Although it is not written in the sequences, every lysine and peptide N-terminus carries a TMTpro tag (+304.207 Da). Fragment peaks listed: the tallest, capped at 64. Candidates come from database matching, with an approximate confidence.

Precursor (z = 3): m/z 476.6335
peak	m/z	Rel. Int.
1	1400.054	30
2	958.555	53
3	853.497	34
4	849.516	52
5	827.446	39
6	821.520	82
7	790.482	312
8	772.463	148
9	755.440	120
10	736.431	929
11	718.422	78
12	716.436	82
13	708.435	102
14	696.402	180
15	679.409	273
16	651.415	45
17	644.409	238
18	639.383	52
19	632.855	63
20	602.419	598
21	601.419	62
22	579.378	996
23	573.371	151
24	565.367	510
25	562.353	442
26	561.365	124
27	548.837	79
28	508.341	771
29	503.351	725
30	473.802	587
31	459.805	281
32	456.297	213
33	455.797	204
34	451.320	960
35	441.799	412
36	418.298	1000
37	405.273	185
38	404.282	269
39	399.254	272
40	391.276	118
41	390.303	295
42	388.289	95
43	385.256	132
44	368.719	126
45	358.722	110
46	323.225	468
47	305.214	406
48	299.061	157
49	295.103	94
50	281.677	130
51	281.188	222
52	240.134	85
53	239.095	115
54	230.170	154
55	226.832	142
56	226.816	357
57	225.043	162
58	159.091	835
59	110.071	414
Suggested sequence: IFNGIQK (0.99)
Error: -0.5 ppm
Bonds covered: 6 of 6
Observed mass: 1426.879 Da
Ions assigned:
mz,ion
281.68,y2-NH3 2+
305.21,whole tag
390.30,a1
418.30,b1
451.32,y1
561.37,y2-H2O
562.35,y2-NH3
565.37,b2
579.38,y2
651.42,a3
679.41,b3
708.44,a4
718.42,b4-H2O
736.43,b4
821.52,a5
849.52,b5

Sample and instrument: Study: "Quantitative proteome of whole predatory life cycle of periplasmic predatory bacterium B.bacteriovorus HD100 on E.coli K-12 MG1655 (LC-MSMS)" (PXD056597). The sample was obtained from Bdellovibrio bacteriovorus HD100. The sample: strain: HD100 and K-12 MG1655; material: cell pellet; genotype: wild type; medium: Ca/HEPES buffer. The protease used was trypsin. Acquisition was done on Orbitrap Fusion Lumos.